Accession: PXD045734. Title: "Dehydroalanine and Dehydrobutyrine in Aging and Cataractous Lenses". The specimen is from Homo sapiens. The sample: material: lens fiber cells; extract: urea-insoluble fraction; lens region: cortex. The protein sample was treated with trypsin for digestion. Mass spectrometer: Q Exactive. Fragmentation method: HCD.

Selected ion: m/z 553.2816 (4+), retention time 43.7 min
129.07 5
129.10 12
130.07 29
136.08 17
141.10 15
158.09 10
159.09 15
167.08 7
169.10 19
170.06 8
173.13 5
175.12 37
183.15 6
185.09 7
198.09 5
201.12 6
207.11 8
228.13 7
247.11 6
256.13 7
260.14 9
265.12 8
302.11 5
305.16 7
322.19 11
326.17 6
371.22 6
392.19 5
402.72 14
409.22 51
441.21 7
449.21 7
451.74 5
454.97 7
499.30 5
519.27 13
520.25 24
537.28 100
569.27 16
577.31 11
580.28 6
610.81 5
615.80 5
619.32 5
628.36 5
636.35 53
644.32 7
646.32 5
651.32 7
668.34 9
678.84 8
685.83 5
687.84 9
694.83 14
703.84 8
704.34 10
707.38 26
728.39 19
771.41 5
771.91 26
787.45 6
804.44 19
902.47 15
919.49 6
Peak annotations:
175.12,y(1)
322.19,y(2)
409.22,y(3)
537.28,y(4)
636.35,y(5)
707.38,y(6)
804.44,y(7)
402.72,y(7)^2
449.21,b(3)
577.31,b(4)
787.45,b(6)
902.47,b(7)
451.74,b(7)^2
703.84,b(12)^2
158.09,y(1)-17
305.16,y(2)-17
392.19,y(3)-17
519.27,y(4)-18
520.25,y(4)-17
260.14,y(4)-18^2
619.32,y(5)-17
580.28,b(9)-18^2
615.80,b(10)-18^2
651.32,b(11)-18^2
694.83,b(12)-18^2
265.12,a(2)
129.07,int GA
141.10,int PA-28
167.08,int SP-18
169.10,int PA
185.09,int SP
228.13,int VQ
256.13,int ASP
326.17,int PID
136.08,imm. Y
159.09,imm. W
704.34,b(12)^2+i
Putative peptide: EYRKPIDW[+31.9898]GAASPAVQSFR
ID confidence: likely, 80%
Observed mass: 2209.097 Da